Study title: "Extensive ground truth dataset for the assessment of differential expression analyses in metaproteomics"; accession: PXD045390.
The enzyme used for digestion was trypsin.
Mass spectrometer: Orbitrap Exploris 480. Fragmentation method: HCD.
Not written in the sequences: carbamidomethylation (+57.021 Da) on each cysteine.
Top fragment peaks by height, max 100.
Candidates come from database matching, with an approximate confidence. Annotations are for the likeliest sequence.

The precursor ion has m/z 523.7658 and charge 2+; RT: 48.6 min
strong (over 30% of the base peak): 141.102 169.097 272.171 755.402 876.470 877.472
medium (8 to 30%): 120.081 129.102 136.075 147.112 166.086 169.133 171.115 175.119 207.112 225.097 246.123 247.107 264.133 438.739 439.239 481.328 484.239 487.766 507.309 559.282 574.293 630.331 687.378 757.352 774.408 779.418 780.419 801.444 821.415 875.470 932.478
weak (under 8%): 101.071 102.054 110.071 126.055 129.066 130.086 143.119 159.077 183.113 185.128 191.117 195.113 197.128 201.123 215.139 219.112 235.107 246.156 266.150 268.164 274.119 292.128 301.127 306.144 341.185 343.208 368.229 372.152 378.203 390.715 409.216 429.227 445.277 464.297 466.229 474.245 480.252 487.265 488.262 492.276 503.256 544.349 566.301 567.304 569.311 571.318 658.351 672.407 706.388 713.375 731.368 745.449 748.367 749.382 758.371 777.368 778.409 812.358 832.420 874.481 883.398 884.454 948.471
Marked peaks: 175.119: y1, 272.171: y2, 658.351: y6, 755.402: y7, 378.203: y7^2+, 292.128: b2, 559.282: b5, 274.119: b2-H2O, 372.152: b3-NH3, 757.352: b7-H2O, 101.071: a1, 264.133: a2, 268.164: internal PVA, 484.239: internal PVATD, 136.075: Imm-Y
Leading candidate: QYPVATDPR, 0.98
Modifications: none
Chemical formula: C46H71N13O15
Monoisotopic mass: 1045.5193 Da
Mass error: -2.1 ppm
Cleavages seen: 5 of 8
Protein's organism: Rhizobium johnstonii